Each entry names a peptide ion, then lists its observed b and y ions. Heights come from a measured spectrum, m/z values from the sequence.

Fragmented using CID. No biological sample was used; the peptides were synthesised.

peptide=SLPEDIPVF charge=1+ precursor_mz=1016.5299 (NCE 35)
298.176[4] = b3, 362.207[104] = y3, 427.219[98] = b4, 475.292[31] = y4,
542.246[43] = b5, 590.318[6] = y5, 655.330[999] = b6, 719.361[1] = y6,
752.383[32] = b7, 816.414[691] = y7, 851.451[122] = b8, 929.498[1] = y8

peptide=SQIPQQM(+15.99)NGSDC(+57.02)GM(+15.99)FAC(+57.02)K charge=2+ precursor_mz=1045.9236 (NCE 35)
307.143[5] = y2, 329.182[5] = b3, 378.181[10] = y3, 426.235[1] = b4,
525.249[18] = y4, 546.201[1] = y9²⁺, 554.293[6] = b5, 631.734[3] = y11²⁺,
672.284[2] = y5, 682.352[10] = b6, 729.306[15] = y6, 829.387[13] = b7,
833.310[4] = y14²⁺, 881.836[999] = y15²⁺, 889.336[50] = y7, 938.378[169] = y16²⁺,
943.430[10] = b8, 1002.408[7] = y17²⁺, 1004.363[23] = y8, 1087.484[4] = b10,
1091.396[6] = y9, 1148.417[20] = y10, 1202.511[21] = b11, 1262.460[22] = y11,
1362.541[4] = b12, 1409.495[20] = y12, 1419.563[1] = b13, 1537.554[15] = y13,
1566.598[5] = b14, 1665.612[2] = y14, 1713.667[6] = b15, 1762.665[35] = y15,
1784.704[9] = b16, 1875.749[1] = y16, 1944.734[2] = b17

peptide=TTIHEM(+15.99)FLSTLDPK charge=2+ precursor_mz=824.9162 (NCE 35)
244.166[249] = y2, 316.187[2] = b3, 359.193[45] = y3, 387.224[9] = y7²⁺,
453.246[58] = b4, 472.277[17] = y4, 495.242[10] = b8²⁺, 534.276[6] = y9²⁺,
573.324[54] = y5, 582.288[81] = b5, 589.282[11] = b10²⁺, 660.356[152] = y6,
667.326[334] = y11²⁺, 703.337[24] = b12²⁺, 723.869[183] = y12²⁺, 729.324[59] = b6,
751.863[15] = b13²⁺, 773.440[91] = y7, 774.392[49] = y13²⁺, 876.392[46] = b7,
920.509[77] = y8, 989.476[136] = b8, 1067.544[93] = y9, 1076.508[65] = b9,
1177.556[25] = b10, 1196.587[114] = y10, 1290.640[59] = b11, 1333.646[41] = y11,
1405.667[999] = b12, 1446.730[9] = y12, 1502.720[8] = b13

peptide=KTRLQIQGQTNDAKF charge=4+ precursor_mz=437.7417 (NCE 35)
129.422[56] = b3³⁺, 166.086[139] = y1, 167.117[20] = b4³⁺, 183.113[1] = y3²⁺,
193.629[1] = b3²⁺, 230.150[12] = b2, 240.626[34] = y4²⁺, 250.171[2] = b4²⁺,
290.184[22] = b7³⁺, 294.181[60] = y2, 297.648[141] = y5²⁺, 309.191[22] = b8³⁺,
314.200[10] = b5²⁺, 348.172[192] = y6²⁺, 365.218[577] = y3, 370.742[215] = b6²⁺,
385.560[617] = b10³⁺, 412.201[149] = y7²⁺, 423.574[265] = b11³⁺, 434.772[2] = b7²⁺,
461.916[576] = b12³⁺, 463.283[196] = b8²⁺, 480.245[874] = y4, 485.595[45] = b13³⁺,
499.335[18] = b4, 504.741[13] = y9²⁺, 506.939[26] = y13³⁺, 527.312[999] = b9²⁺,
528.294[843] = b14³⁺, 540.622[22] = y14³⁺, 561.283[17] = y10²⁺, 577.836[278] = b10²⁺,
594.288[400] = y5, 625.312[4] = y11²⁺, 627.394[13] = b5, 634.857[68] = b11²⁺,
692.371[17] = b12²⁺, 695.336[201] = y6, 727.889[133] = b13²⁺, 740.478[4] = b6,
823.394[1] = y7, 868.536[2] = b7, 880.416[1] = y8, 925.558[1] = b8,
1008.474[1] = y9

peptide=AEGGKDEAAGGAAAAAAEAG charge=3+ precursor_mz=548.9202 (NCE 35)
201.087[21] = b2, 222.116[3] = b5²⁺, 258.108[13] = b3, 276.119[11] = y3,
315.130[13] = b4, 344.151[9] = b7²⁺, 347.156[18] = y4, 415.188[44] = b9²⁺,
418.193[51] = y5, 443.225[59] = b5, 443.699[59] = b10²⁺, 472.209[37] = b11²⁺,
489.230[67] = y6, 507.728[112] = b12²⁺, 543.247[19] = b13²⁺, 558.252[13] = b6,
560.267[28] = y7, 578.765[106] = b14²⁺, 614.284[132] = b15²⁺, 631.305[40] = y8,
649.802[125] = b16²⁺, 665.815[18] = y16²⁺, 685.321[131] = b17²⁺, 687.294[41] = b7,
694.326[19] = y17²⁺, 702.342[30] = y9, 722.837[26] = y18²⁺, 749.842[999] = b18²⁺,
758.332[49] = b8, 759.363[43] = y10, 785.361[122] = b19²⁺, 787.358[16] = y19²⁺,
816.385[14] = y11, 829.369[18] = b9, 886.390[10] = b10, 887.422[5] = y12,
943.412[1] = b11, 958.459[4] = y13, 1014.449[1] = b12, 1085.486[1] = b13,
1156.523[1] = b14, 1202.528[1] = y15

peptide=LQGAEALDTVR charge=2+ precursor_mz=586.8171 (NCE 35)
175.119[7] = y1, 242.150[195] = b2, 274.187[11] = y2, 299.171[42] = b3,
302.177[5] = y5²⁺, 370.208[48] = b4, 375.235[63] = y3, 466.246[4] = y9²⁺,
490.262[132] = y4, 499.251[61] = b5, 530.275[112] = y10²⁺, 570.288[51] = b6,
603.346[125] = y5, 674.383[207] = y6, 683.372[54] = b7, 798.399[42] = b8,
803.426[216] = y7, 874.463[62] = y8, 899.447[11] = b9, 931.484[999] = y9,
998.515[18] = b10, 1059.543[4] = y10

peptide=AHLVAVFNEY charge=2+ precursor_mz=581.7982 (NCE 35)
182.081[137] = y1, 209.103[19] = b2, 296.184[4] = b6²⁺, 311.124[67] = y2,
322.187[58] = b3, 421.256[135] = b4, 425.167[169] = y3, 426.740[60] = b8²⁺,
491.261[795] = b9²⁺, 492.293[200] = b5, 546.280[21] = y9²⁺, 572.235[999] = y4,
591.361[999] = b6, 671.304[99] = y5, 738.430[341] = b7, 742.341[84] = y6,
841.409[8] = y7, 852.473[214] = b8, 954.493[7] = y8, 981.515[451] = b9

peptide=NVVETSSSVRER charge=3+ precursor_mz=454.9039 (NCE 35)
175.119[17] = y1, 214.119[76] = b2, 280.169[4] = y4²⁺, 304.162[7] = y2,
313.187[27] = b3, 323.685[5] = y5²⁺, 367.201[7] = y6²⁺, 410.717[14] = y7²⁺,
460.263[4] = y3, 461.241[18] = y8²⁺, 525.762[147] = y9²⁺, 530.275[10] = b10²⁺,
543.277[11] = b5, 559.331[8] = y4, 575.297[999] = y10²⁺, 624.831[11] = y11²⁺,
630.309[66] = b6, 646.363[2] = y5, 717.341[2] = b7, 733.395[1] = y6,
804.373[1] = b8, 820.427[1] = y7, 903.442[1] = b9, 921.475[1] = y8,
1050.517[1] = y9, 1059.543[1] = b10, 1149.586[1] = y10, 1188.585[1] = b11

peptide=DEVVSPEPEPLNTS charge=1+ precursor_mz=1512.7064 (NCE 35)
434.225[1] = y4, 443.214[3] = b4, 530.246[5] = b5, 531.277[147] = y5,
627.298[2] = b6, 660.320[2] = y6, 756.341[28] = b7, 757.373[480] = y7,
853.394[3] = b8, 886.415[15] = y8, 982.436[202] = b9, 983.468[564] = y9,
1070.500[999] = y10, 1079.489[5] = b10, 1169.568[157] = y11, 1192.573[117] = b11,
1268.637[78] = y12, 1306.616[139] = b12, 1397.679[11] = y13, 1407.664[265] = b13

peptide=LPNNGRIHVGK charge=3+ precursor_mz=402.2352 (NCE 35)
147.113[5] = y1, 152.105[1] = y3²⁺, 204.134[6] = y2, 211.144[15] = b2,
220.634[1] = y4²⁺, 277.176[1] = y5²⁺, 303.203[9] = y3, 325.187[2] = b3,
326.680[4] = b6²⁺, 355.227[2] = y6²⁺, 383.222[8] = b7²⁺, 439.230[2] = b4,
440.262[1] = y4, 440.759[17] = y8²⁺, 451.751[19] = b8²⁺, 496.251[4] = b5,
497.781[141] = y9²⁺, 501.286[18] = b9²⁺, 529.796[33] = b10²⁺, 546.307[999] = y10²⁺,
553.346[5] = y5, 652.353[1] = b6, 709.447[1] = y6, 765.437[1] = b7,
766.468[1] = y7, 880.511[1] = y8, 902.495[1] = b8

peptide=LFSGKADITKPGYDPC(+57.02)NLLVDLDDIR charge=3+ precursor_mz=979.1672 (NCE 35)
288.203[141] = y2, 316.174[6] = y5²⁺, 348.192[26] = b3, 360.190[2] = b7²⁺,
403.230[46] = y3, 405.213[16] = b4, 423.222[12] = y7²⁺, 467.256[16] = b9²⁺,
479.764[18] = y8²⁺, 518.257[30] = y4, 531.303[15] = b10²⁺, 533.308[55] = b5,
536.306[26] = y9²⁺, 593.327[13] = y10²⁺, 604.345[84] = b6, 608.340[16] = b12²⁺,
631.341[225] = y5, 673.343[54] = y11²⁺, 689.872[47] = b13²⁺, 719.372[161] = b7,
721.869[326] = y12²⁺, 746.368[245] = y6, 747.385[864] = b14²⁺, 779.383[35] = y13²⁺,
832.456[253] = b8, 845.436[339] = y7, 889.425[999] = y15²⁺, 933.504[335] = b9,
937.951[812] = y16²⁺, 958.520[380] = y8, 989.491[122] = b18²⁺, 1001.999[89] = y17²⁺,
1046.033[113] = b19²⁺, 1052.523[293] = y18²⁺, 1061.599[415] = b10, 1071.604[120] = y9,
1095.567[198] = b20²⁺, 1109.065[166] = y19²⁺, 1153.080[214] = b21²⁺, 1158.652[54] = b11,
1166.578[317] = y20²⁺, 1185.647[81] = y10, 1202.097[495] = y21²⁺, 1209.622[78] = b22²⁺,
1215.673[70] = b12, 1267.136[102] = b23²⁺, 1294.655[45] = y23²⁺, 1324.649[592] = b24²⁺,
1338.171[117] = y24²⁺, 1345.678[54] = y11, 1378.737[93] = b13, 1381.191[63] = b25²⁺,
1411.705[22] = y25²⁺, 1442.731[629] = y12, 1493.763[291] = b14, 1557.758[38] = y13,
1590.816[9] = b15, 1720.821[5] = y14, 1777.843[22] = y15, 1864.890[2] = b17,
1874.895[63] = y16, 1977.974[10] = b18